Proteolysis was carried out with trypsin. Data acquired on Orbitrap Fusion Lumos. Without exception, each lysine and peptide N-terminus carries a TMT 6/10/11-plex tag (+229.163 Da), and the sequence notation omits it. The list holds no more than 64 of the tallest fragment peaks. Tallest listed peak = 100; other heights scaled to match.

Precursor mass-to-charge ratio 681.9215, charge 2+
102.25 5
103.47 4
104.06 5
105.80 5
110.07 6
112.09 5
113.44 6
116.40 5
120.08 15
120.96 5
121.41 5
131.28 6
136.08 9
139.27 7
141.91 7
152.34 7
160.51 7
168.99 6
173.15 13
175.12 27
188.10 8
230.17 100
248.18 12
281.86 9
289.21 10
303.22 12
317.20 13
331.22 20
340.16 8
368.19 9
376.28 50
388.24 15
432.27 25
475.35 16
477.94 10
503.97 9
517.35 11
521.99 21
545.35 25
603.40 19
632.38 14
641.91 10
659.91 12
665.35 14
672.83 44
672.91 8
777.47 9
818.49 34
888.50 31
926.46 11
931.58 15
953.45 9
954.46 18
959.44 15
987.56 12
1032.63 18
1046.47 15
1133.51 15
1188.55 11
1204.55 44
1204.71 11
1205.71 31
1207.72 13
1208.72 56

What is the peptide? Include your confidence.
TTISQQVK
Chance of being right: 99%
Other contenders: nothing close

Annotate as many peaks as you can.
230.17	whole tag
376.28	y1
818.49	y5
888.50	b6
432.27	b2
545.35	b3
331.22	b1
603.40	y3
1032.63	y7
475.35	y2
931.58	y6
632.38	b4
303.22	a1
987.56	b7
517.35	a3